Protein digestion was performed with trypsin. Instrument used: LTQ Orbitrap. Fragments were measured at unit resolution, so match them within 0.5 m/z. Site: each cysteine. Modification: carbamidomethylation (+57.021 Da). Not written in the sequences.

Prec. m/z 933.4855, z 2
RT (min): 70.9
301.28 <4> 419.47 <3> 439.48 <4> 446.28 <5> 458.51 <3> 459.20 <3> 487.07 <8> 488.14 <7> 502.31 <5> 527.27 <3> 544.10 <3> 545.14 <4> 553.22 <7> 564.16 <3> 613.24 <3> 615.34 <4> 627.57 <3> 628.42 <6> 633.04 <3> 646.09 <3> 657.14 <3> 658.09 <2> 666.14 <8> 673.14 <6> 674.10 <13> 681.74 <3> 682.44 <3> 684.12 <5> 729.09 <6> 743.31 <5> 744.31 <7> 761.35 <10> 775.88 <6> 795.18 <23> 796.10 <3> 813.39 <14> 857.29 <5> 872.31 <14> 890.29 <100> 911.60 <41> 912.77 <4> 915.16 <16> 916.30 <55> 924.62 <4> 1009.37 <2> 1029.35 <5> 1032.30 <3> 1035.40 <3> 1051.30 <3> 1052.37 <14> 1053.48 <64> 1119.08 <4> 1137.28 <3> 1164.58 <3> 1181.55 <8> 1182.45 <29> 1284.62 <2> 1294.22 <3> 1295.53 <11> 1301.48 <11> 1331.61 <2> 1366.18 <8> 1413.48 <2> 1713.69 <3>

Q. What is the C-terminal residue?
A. K = lysine.

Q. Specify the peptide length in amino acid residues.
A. It contains 17 residues.

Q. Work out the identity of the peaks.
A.
1053.48	y9
1182.45	y10
795.18	b8-H2O
813.39	b8
1295.53	y11
666.14	b7-H2O
553.22	b6-H2O
729.09	y6
857.29	y7
1035.40	y9-H2O
1713.69	b16
564.16	y5-H2O
527.27	y9 2+
1164.58	y10-H2O
796.10	b8-H2O iso1
1009.37	b10
1413.48	b13
1284.62	b12

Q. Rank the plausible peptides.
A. LTVADALEPVQFEDGQK[+6.0201]
Confidence in the match: 99%
Next best: none in contention

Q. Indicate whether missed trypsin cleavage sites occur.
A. None present.